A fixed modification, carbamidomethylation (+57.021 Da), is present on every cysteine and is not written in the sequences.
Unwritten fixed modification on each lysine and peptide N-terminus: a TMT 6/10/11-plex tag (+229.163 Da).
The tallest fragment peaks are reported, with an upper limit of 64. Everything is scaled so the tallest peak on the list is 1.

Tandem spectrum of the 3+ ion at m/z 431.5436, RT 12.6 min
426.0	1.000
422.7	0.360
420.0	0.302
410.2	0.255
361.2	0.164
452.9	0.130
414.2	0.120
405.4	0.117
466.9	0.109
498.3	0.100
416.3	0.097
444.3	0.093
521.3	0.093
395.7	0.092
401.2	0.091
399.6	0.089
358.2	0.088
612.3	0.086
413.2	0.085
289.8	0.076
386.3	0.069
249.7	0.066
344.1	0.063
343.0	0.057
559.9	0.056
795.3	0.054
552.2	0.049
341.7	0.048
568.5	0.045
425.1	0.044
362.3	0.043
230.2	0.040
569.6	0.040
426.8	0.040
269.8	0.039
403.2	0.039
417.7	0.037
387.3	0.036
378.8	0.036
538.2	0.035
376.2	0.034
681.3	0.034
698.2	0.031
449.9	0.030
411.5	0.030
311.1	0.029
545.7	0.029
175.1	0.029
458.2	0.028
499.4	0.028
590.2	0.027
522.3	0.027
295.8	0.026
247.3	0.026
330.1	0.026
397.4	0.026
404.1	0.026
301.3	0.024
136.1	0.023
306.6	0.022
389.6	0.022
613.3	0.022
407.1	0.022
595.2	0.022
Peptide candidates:
1. QYCNHWR (secure, 99%)
Mods: only the fixed ones; Molecular formula: C54[13C]4H82N17[15N]O14S; Bond coverage: 6 of 6; Source protein: Alpha-galactosidase A (GLA, P06280); Location: 221-227; Organism: Homo sapiens; Measured neutral mass: 1291.609 Da; Order not shown by the fragments: none
Peaks accounted for:
- imm Y, 136.1
- y1, 175.1
- b1, 358.2
- y2, 361.2
- y2 isotope, 362.3
- b5 2+, 466.9
- y3, 498.3
- y3 isotope, 499.4
- b2, 521.3
- b2 isotope, 522.3
- b6 2+, 559.9
- y4, 612.3
- y4 isotope, 613.3
- b3, 681.3
- b4, 795.3

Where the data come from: Taxon: Homo sapiens. Conditions of this sample: run type: fraction series; material: hiPSC-derived pancreatic endocrine cells and adult pancreatic islets (mixed in TMT pool); extract: basic pH reversed-phase peptide fraction. enzyme=trypsin. Recorded with CID fragmentation (instrument: Orbitrap Fusion). Low-resolution MS/MS; allow 0.5 m/z on fragment masses.